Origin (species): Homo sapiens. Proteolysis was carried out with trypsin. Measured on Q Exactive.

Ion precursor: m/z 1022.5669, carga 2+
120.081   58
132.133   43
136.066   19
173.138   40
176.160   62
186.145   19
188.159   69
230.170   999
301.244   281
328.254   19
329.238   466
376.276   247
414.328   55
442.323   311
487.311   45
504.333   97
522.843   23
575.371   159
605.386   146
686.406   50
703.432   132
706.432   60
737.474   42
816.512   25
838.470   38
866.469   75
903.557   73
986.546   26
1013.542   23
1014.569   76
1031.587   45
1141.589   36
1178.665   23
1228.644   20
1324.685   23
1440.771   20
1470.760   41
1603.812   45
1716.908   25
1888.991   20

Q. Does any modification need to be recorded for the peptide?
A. Yes, record a TMT 6/10/11-plex tag on the N-terminus, carbamidomethylation on C5 and a TMT 6/10/11-plex tag on K13.

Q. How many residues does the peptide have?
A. It contains 13 residues.

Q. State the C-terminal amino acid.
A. Lysine, written K.

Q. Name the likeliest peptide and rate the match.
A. [TMT6plex]-VLYTC[Carbamidomethyl]FQSIQAQK[TMT6plex] (0.99)

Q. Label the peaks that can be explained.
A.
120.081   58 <immonium F>
132.133   43 <none>
136.066   19 <none>
173.138   40 <none>
176.160   62 <none>
186.145   19 <none>
188.159   69 <none>
230.170   999 <whole tag>
301.244   281 <a1>
328.254   19 <none>
329.238   466 <b1>
376.276   247 <y1>
414.328   55 <a2>
442.323   311 <b2>
487.311   45 <y2-NH3>
504.333   97 <y2>
522.843   23 <none>
575.371   159 <y3>
605.386   146 <b3>
686.406   50 <y4-NH3>
703.432   132 <y4>
706.432   60 <b4>
737.474   42 <none>
816.512   25 <y5>
838.470   38 <a5>
866.469   75 <b5>
903.557   73 <y6>
986.546   26 <none>
1013.542   23 <b6>
1014.569   76 <y7-NH3>
1031.587   45 <none>
1141.589   36 <b7>
1178.665   23 <y8>
1228.644   20 <none>
1324.685   23 <b9-NH3>
1440.771   20 <none>
1470.760   41 <none>
1603.812   45 <none>
1716.908   25 <none>
1888.991   20 <none>